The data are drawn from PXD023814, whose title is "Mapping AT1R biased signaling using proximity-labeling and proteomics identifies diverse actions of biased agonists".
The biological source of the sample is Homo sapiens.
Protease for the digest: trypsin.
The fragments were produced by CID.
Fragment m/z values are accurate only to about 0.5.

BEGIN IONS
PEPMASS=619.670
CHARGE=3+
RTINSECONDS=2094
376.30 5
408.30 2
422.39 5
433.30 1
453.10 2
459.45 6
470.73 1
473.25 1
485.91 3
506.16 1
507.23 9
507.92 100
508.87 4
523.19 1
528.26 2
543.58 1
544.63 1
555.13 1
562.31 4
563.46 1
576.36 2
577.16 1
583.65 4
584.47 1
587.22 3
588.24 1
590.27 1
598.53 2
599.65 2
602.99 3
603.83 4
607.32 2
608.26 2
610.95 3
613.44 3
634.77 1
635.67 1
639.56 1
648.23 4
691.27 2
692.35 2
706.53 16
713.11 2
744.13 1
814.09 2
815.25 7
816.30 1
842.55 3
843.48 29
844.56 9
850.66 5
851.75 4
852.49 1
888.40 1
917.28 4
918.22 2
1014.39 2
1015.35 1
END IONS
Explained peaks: y1 at 376.30, y2 at 562.31, y3 at 691.27, y5^2 at 459.45, y6^2 at 507.92, y7^2 at 576.36, b4 at 706.53, b5 at 843.48, b5^2 at 422.39, y2 isotope at 563.46, b5 isotope at 844.56
Assignment: [TMT6plex]-YELAHPPEEWK[TMT6plex] - very high
Elemental formula: C82[13C]8H131N17[15N]2O23 | Calculated monoisotopic mass: 1855.9874 Da | Protein: Focal adhesion kinase 1 (PTK2, Q05397) | Location: 111-121 | Organism: Homo sapiens | Neutral mass: 1855.988 Da | Stretches of unproven order: Y1-A4, P7-E8